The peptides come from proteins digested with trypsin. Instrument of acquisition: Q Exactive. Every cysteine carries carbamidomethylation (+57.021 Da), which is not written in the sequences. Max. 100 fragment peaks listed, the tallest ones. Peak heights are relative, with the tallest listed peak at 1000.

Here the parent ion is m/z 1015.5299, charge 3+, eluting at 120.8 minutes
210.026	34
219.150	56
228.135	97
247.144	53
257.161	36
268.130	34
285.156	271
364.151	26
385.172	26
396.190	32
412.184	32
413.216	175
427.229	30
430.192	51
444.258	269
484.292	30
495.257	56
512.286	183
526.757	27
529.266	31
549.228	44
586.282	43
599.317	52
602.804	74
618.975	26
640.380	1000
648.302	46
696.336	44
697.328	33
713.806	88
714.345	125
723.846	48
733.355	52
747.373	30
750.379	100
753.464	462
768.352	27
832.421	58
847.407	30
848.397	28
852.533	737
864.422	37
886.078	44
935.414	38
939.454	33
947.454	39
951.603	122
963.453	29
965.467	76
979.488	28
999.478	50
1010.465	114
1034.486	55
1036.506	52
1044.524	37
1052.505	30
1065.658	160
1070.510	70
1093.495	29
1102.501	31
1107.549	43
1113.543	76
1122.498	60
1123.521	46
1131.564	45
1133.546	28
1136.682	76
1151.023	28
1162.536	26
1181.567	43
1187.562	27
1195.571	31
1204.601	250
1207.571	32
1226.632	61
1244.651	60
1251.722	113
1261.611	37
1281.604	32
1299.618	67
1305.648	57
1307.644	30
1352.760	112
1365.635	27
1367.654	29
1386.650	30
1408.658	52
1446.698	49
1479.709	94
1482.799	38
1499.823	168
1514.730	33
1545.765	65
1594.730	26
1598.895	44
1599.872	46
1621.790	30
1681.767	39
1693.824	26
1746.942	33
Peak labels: 444.258: y4; 640.380: y6; 753.464: y7; 852.533: y8; 951.603: y9; 1136.682: y11; 1352.760: y13; 1499.823: y14; 1598.895: y15; 285.156: b3; 413.216: b4; 512.286: b5; 599.317: b6; 714.345: b7; 999.478: b10; 1070.510: b11; 1299.618: b13; 1446.698: b14; 1545.765: b15; 427.229: y4-NH3; 1482.799: y14-NH3; 268.130: b3-NH3; 396.190: b4-NH3; 495.257: b5-NH3; 696.336: b7-H2O; 1052.505: b11-H2O; 1281.604: b13-H2O; 257.161: a3; 484.292: a5; 219.150: internal FV-CO; 228.135: internal VQ; 247.144: internal FV; 364.151: internal FTD; 430.192: internal QVSD; 586.282: internal PSTATQ
Plausible peptides: {"NAVQVSDPSTATQFVFTDANVVIPVPTAR": "99%"}
Formula: C135H214N36O44
Theoretical neutral mass: 3043.5615 Da
Error: +2.1 ppm
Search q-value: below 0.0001
Observed mass: 3043.568 Da